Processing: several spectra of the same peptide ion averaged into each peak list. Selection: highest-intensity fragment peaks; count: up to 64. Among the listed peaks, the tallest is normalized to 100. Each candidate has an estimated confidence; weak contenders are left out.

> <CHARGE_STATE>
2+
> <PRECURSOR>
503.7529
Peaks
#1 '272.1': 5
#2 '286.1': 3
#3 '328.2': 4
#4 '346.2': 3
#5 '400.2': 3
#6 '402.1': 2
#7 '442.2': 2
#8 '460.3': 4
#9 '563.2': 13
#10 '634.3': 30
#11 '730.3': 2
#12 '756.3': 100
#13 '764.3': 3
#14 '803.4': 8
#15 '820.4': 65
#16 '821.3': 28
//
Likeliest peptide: SVGEAM[Oxidation]ALGR
Estimated confidence: high
Mods: oxidation on M6
Chemical formula: C40H71N13O15S
Monoisotopic mass: 1005.4913 Da
Intensity explained: 55%
Backbone bonds with an ion: 4 of 9
Residues the ladder does not order: G3-E4, M6-R10
Assigned peaks:
328.2: y3-NH3
460.3: y9++
563.2: y5
634.3: y6
803.4: y8-NH3
820.4: y8
821.3: y8 M+1

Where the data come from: Material from Zea mays was analysed. Acquired with HCD fragmentation. Fragment tolerance: 0.5 m/z.